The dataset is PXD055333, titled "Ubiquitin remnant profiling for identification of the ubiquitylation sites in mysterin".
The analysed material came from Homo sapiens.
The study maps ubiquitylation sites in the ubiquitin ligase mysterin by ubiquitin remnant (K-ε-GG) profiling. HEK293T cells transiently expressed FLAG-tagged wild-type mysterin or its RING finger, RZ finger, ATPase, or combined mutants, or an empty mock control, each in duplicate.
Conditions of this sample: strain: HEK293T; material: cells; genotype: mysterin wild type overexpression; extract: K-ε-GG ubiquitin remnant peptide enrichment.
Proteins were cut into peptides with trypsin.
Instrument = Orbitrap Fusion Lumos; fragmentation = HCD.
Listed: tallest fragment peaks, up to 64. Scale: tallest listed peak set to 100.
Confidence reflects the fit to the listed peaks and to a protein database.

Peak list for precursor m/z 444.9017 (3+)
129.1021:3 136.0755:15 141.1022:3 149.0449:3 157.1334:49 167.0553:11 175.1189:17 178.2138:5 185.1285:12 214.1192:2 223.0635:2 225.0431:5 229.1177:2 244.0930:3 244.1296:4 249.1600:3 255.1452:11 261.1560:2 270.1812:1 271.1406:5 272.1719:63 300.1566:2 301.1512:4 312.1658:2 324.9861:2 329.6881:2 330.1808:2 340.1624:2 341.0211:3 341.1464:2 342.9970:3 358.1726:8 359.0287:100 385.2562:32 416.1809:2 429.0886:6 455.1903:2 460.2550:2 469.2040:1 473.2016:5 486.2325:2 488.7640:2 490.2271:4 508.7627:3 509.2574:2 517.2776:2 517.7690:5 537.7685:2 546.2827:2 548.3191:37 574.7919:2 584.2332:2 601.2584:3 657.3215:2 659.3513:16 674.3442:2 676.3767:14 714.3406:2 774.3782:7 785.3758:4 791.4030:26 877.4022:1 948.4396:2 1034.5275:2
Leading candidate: ALDK(gg)DQYLPR, near certain
Mass error: -0.1 ppm; Explained intensity: 62%; Cleavages seen: 8 of 9; From protein: E3 ubiquitin-protein ligase RNF213 (RNF213, Q63HN8); Neutral mass: 1331.683 Da; Order not fixed by the main ion series: A1-L2
Identified fragments: {"y1+": 175.12, "y2+": 272.17, "y3+": 385.26, "y4+": 548.32, "y5+": 676.38, "y6+": 791.40, "y7++": 517.28, "y8++": 574.79, "b2+": 185.13, "b3+": 300.16, "b5+": 657.32, "b6+": 785.38, "b7+": 948.44, "y2-NH3+": 255.15, "y5-NH3+": 659.35, "y5-NH3++": 330.18, "y6-NH3+": 774.38, "y7-NH3++": 508.76, "a2+": 157.13, "internal LD": 229.12, "internal DQ": 244.09, "internal DK(gg)": 358.17, "internal DK(gg)D": 473.20, "internal K(gg)DQ": 486.23, "internal DK(gg)DQ": 601.26, "immonium Y": 136.08}